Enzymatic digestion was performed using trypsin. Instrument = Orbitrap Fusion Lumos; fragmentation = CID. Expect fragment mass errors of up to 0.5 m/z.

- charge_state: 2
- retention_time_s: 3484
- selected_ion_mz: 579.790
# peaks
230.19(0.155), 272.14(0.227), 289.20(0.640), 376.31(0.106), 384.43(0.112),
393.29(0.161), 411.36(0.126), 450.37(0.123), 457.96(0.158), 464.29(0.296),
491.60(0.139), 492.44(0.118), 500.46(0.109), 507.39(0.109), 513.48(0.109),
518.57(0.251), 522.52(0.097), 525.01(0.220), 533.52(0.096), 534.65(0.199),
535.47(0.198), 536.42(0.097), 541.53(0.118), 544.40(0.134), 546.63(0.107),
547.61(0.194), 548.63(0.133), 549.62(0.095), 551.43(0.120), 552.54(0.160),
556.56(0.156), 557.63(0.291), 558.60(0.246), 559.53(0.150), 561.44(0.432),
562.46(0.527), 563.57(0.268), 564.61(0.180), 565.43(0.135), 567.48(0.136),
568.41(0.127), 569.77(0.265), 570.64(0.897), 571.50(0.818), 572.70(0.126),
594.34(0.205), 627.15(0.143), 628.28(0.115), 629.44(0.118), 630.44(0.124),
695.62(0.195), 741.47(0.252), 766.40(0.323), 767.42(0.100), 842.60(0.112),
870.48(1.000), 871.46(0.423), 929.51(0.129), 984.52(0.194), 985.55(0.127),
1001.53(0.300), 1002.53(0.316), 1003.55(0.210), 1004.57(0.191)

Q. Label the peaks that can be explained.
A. 289.20 (y2), 766.40 (y7), 393.29 (b1), 450.37 (b2), 507.39 (b3), 594.34 (b4), 741.47 (b5), 870.48 (b6), 984.52 (b7), 272.14 (y2-NH3), 570.64 (prec-H2O^2+), 767.42 (y7 M+1), 871.46 (b6 M+1), 985.55 (b7 M+1)

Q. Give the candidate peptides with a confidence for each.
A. [TMT6plex]-YGGSFENR
Match confidence: confident, 98%

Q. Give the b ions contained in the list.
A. b1, b2, b3, b4, b5, b6 and b7.

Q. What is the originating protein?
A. NADH:flavin oxidoreductases Old Yellow Enzyme family-like (Synpcc7942_0473, Q31R14), residues 200 to 207; the same sequence is also encoded elsewhere (other genes: 1).

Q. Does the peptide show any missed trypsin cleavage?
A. None present.